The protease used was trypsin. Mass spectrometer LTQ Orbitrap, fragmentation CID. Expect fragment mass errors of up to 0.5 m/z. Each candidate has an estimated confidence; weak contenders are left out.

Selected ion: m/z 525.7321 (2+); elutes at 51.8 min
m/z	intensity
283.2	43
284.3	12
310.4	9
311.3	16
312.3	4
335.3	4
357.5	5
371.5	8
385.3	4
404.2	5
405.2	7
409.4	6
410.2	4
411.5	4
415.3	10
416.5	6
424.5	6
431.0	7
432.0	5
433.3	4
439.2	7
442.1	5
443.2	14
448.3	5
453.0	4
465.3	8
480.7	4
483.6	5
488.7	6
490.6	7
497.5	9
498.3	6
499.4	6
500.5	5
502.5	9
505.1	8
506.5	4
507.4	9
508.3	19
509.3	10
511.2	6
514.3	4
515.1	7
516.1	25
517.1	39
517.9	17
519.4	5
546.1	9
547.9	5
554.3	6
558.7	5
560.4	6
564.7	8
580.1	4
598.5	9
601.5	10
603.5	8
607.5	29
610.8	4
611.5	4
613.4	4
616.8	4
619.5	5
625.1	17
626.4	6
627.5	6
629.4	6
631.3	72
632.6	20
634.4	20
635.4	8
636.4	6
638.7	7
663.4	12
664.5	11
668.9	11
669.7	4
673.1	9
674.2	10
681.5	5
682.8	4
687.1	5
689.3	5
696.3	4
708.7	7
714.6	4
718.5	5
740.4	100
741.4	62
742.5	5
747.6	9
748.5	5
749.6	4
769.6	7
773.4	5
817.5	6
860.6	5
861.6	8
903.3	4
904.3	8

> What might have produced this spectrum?
FYWDEYK
Reliability: fairly high, 95%

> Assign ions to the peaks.
a2 (283.2), y2 (310.4), b2 (311.3), b3 (497.5), p-H2O++ (517.1), y5 (740.4)